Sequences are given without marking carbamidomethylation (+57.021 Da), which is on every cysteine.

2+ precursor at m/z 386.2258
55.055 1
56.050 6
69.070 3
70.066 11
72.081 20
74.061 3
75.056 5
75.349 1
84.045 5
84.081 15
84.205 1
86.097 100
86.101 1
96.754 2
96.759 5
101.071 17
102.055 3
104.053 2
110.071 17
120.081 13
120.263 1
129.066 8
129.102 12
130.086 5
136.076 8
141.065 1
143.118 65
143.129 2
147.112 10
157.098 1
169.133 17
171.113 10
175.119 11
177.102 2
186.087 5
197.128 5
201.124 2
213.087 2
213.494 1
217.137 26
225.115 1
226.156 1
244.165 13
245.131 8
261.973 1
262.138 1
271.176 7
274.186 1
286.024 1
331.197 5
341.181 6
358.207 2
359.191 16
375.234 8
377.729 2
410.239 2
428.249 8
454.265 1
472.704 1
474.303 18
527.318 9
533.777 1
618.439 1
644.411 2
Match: IMVPSPK, 0.99
Mods: none
Precursor mass error: +1.3 ppm
Share of listed intensity explained: 49%
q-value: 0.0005
Residues whose order the peaks leave open: I1-M2
Labelled peaks: y1 at 147.112 | y2 at 244.165 | y3 at 331.197 | y4 at 428.249 | y5 at 527.318 | b2 at 245.131 | y1-H2O at 129.102 | y1-NH3 at 130.086 | y2-H2O at 226.156 | y4-H2O at 410.239 | a2 at 217.137 | int VP-CO at 169.133 | int VP at 197.128 | Imm-P at 70.066 | Imm-V at 72.081 | Imm-K-NH3 at 84.081 | Imm-L/I at 86.097 | Imm-M at 104.053

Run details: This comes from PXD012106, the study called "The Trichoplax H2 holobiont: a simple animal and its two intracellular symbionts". Organism of origin: Trichoplax sp. H2. Recorded for this sample: material: whole animals. Digestion protease: trypsin. These are HCD spectra acquired on Q Exactive.